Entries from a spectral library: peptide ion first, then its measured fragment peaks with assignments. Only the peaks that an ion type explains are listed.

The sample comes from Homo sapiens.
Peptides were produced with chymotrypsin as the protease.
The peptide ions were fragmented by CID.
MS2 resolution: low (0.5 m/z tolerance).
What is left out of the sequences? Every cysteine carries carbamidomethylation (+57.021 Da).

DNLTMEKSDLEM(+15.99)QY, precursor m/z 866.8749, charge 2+
457.21 31 y3
557.23 12 b5-18
586.27 23 y4
686.34 13 b6-18
687.32 14 b6-17
699.30 14 y5
704.26 24 b6
752.46 12 y12(2+)
776.51 100 b13(2+)
814.33 14 y6
832.39 13 b7
857.98 41 precursor-18(2+)
901.32 22 y7
919.43 19 b8
1029.48 27 y8
1034.43 25 b9
1147.53 73 b10
1148.57 15 b10 isotope
1158.51 35 y9
1276.56 71 b11
1277.58 15 b11 isotope
1289.53 22 y10
1390.60 22 y11
1423.63 40 b12
1424.61 11 b12 isotope
Probability correct: 0.99

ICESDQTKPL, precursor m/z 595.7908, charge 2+
229.20 45 y2
274.12 11 b2
357.25 11 y3
539.17 18 y9(2+)
586.69 61 precursor-18(2+)
701.38 6 y6
733.33 8 b6
788.43 15 y7
816.39 10 b7-18
917.45 43 y8
918.51 8 y8 isotope
945.46 7 b8-17
962.42 100 b8
963.44 25 b8 isotope
Probability correct: 0.99